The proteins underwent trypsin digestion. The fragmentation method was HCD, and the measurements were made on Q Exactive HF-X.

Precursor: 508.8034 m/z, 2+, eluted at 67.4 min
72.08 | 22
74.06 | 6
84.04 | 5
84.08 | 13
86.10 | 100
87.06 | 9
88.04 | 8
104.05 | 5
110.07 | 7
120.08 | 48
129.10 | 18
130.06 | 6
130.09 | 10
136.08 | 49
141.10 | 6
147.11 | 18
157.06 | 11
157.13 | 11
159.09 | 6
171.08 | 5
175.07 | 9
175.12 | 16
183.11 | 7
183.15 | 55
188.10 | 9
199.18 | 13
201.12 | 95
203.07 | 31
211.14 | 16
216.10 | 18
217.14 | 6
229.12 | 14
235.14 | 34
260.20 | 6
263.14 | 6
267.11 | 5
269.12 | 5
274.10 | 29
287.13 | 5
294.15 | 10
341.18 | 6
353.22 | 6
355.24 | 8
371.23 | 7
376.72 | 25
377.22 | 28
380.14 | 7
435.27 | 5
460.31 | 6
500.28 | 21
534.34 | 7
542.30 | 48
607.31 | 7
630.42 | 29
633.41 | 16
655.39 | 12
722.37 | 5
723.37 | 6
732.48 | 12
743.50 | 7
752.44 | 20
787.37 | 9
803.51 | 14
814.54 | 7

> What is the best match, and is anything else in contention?
  SDAIGISLIK (prob. 99%)

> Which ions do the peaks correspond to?
84.08	imm. K-NH3
86.10	imm. L/I
88.04	imm. D
129.10	y1-H2O
130.09	y1-NH3
147.11	y1
175.07	a2
203.07	b2
260.20	y2
274.10	b3
371.23	IGIS internal
460.31	y4
500.28	precursor-NH3²⁺
630.42	y6
743.50	y7
814.54	y8

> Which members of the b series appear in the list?
b2 and b3.